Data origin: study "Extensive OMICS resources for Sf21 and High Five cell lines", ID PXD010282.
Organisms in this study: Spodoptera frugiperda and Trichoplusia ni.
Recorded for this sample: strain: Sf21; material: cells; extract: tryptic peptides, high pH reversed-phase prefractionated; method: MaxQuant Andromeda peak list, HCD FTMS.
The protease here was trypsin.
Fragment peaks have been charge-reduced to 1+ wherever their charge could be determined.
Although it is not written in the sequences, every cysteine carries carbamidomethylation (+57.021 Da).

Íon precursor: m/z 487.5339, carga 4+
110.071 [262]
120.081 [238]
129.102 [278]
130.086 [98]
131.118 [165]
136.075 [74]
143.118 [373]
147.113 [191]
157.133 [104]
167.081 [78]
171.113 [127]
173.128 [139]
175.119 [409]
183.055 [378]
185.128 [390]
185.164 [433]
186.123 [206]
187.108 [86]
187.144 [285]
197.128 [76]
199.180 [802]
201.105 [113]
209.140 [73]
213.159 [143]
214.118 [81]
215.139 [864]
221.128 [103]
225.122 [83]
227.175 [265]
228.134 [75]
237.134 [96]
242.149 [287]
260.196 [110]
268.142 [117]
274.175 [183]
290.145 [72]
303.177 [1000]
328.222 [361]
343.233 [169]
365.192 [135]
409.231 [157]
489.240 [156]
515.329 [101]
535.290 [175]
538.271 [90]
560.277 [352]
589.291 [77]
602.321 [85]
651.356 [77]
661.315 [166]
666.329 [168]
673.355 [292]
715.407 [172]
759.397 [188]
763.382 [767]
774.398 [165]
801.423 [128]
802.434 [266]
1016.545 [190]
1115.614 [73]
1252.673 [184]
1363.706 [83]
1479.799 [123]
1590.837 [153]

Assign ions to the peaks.
y1 +R 175.119 | y2 +Q 303.177 | y4 +AD 489.240 | y5 +A 560.277 | y6 +I 673.355 | y7 +Q 801.423 | y9 +SK 1016.545 | y10 +V 1115.614 | y11 +H 1252.673 | y13 +VQ 1479.799 | b2 +LL 227.175 | y12-NH3 1363.706 | y14-NH3 1590.837 | a2 199.180 | int(VQH) 365.192 | immonium H 110.071

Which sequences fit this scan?
LLLQVQHVSKQIAADQR 99%